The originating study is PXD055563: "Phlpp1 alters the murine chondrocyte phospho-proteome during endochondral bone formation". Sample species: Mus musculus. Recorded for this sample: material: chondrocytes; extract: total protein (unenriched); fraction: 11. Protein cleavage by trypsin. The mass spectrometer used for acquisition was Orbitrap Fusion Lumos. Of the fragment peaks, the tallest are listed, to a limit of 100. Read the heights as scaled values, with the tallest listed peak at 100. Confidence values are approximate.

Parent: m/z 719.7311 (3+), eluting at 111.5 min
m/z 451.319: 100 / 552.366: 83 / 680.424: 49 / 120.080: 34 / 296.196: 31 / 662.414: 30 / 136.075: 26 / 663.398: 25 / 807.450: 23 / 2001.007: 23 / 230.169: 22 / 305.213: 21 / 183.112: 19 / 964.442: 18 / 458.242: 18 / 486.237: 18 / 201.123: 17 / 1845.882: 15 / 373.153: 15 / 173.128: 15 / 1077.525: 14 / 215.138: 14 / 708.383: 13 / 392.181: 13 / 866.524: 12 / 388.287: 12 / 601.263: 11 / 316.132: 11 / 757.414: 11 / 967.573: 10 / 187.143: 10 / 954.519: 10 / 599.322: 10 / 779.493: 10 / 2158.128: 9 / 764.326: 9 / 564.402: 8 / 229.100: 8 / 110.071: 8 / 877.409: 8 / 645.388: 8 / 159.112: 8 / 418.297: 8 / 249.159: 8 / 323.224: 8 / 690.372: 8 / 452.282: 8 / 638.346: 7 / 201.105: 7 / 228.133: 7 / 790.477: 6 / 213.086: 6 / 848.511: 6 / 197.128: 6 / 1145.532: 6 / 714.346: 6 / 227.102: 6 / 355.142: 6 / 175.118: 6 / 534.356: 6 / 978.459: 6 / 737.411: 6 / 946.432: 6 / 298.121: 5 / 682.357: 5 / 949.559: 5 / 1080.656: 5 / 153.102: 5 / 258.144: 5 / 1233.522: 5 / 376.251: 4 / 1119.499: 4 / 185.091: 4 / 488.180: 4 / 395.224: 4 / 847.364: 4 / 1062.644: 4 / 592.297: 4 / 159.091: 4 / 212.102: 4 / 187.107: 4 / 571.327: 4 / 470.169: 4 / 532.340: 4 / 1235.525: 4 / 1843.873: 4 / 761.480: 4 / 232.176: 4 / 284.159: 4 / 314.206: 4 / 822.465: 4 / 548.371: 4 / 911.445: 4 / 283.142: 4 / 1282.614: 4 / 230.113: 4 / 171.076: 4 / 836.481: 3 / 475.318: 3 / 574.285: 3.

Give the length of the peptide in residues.
Residues: 17.

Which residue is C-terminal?
Residue: lysine (K).

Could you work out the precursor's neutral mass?
2156.171 Da [(m/z − 1.00728) × 3].

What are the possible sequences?
* VTLYDPMSGILTSVQTK(tmtpro) [99%]

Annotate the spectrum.
451.319 [y1]; 552.366 [y2]; 680.424 [y3]; 296.196 [b3-H2O]; 662.414 [y3-H2O]; 136.075 [imm(Y)]; 663.398 [y3-NH3]; 305.213 [whole tag]; 183.112 [b2-H2O]; 964.442 [b9]; 486.237 [internal PMSGI]; 201.123 [b2]; 373.153 [internal PMSG]; 173.128 [a2]; 1077.525 [b10]; 215.138 [internal TL]; 392.181 [internal LYD]; 866.524 [y5]; 316.132 [internal PMS]; 967.573 [y6]; 187.143 [internal TL-CO]; 599.322 [internal PMSGIL]; 779.493 [y4]; 229.100 [internal PM]; 159.112 [internal SV-CO]; 201.105 [internal PM-CO]; 228.133 [internal VQ]; 213.086 [internal DP]; 848.511 [y5-H2O]; 197.128 [internal TL-H2O]; 534.356 [y2-H2O]; 946.432 [b9-H2O]; 298.121 [internal PMS-H2O]; 949.559 [y6-H2O]; 1080.656 [y7]; 258.144 [internal SGI]; 185.091 [internal DP-CO]; 1062.644 [y7-H2O]; 592.297 [b5]; 212.102 [internal QT-H2O]; 187.107 [internal SV]; 761.480 [y4-H2O]; 314.206 [b3]; 230.113 [internal QT]; 574.285 [b5-H2O]

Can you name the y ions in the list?
y1, y2, y3, y4, y5, y6 and y7.

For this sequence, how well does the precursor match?
The error is -0.4 ppm relative to the theoretical m/z of 719.7314.